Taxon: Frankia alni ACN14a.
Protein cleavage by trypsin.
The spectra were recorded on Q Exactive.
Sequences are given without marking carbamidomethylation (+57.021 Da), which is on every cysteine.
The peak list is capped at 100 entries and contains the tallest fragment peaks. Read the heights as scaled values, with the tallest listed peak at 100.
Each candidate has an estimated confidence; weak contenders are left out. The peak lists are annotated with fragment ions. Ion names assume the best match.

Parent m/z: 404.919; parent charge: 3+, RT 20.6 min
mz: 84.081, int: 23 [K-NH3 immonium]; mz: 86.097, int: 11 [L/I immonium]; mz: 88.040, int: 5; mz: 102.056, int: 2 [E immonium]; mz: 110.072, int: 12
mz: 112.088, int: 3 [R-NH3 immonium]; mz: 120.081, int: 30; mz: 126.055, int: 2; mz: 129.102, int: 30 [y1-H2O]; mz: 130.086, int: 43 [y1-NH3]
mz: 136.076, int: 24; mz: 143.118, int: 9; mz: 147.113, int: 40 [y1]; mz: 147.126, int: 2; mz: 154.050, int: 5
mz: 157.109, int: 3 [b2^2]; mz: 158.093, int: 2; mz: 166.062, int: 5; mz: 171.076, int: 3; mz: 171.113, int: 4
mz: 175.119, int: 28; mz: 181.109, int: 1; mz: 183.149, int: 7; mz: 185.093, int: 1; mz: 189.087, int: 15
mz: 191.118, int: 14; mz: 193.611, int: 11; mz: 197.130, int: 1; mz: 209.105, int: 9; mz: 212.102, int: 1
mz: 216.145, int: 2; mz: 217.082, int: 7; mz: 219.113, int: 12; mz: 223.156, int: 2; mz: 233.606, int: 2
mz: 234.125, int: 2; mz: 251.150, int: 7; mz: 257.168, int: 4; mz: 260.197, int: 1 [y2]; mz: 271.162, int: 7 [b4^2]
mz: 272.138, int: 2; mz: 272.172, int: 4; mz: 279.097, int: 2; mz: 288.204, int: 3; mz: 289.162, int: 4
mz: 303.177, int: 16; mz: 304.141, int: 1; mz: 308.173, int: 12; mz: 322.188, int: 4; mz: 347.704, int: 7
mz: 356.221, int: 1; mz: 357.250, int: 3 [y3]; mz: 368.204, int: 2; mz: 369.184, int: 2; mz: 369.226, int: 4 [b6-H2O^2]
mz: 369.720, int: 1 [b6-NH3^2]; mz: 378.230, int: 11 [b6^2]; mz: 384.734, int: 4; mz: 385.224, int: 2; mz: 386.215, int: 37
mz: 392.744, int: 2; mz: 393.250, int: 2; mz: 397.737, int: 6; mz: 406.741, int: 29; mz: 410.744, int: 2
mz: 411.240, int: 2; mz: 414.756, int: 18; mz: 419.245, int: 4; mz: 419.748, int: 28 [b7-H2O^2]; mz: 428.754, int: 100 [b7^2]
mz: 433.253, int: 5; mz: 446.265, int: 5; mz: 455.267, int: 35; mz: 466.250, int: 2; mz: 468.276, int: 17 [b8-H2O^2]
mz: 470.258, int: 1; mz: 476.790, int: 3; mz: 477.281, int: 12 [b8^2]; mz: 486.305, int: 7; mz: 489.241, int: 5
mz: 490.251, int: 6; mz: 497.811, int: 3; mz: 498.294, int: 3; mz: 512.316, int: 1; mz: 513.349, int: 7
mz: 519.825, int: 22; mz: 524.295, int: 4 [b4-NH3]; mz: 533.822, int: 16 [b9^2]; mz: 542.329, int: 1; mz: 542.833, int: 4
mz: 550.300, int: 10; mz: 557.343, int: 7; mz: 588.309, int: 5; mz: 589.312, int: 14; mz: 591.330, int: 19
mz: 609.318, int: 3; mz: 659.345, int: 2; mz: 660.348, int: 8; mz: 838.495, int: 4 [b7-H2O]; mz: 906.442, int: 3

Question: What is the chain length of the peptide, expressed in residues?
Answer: The peptide has 10 residues.

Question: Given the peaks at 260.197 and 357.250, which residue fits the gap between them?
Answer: The observed gap, 97.053, agrees with the residue mass of proline (P), 97.053.

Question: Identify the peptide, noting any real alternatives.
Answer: RRVELTTPIK [confident]

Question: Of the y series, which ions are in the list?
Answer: y1, y2 and y3.

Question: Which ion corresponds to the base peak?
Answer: Ion b7^2 is the peak at m/z 428.754: the first 7 residues (RRVELTT), charge 2+.

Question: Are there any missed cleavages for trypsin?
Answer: Total missed: 2 (after R1 and R2).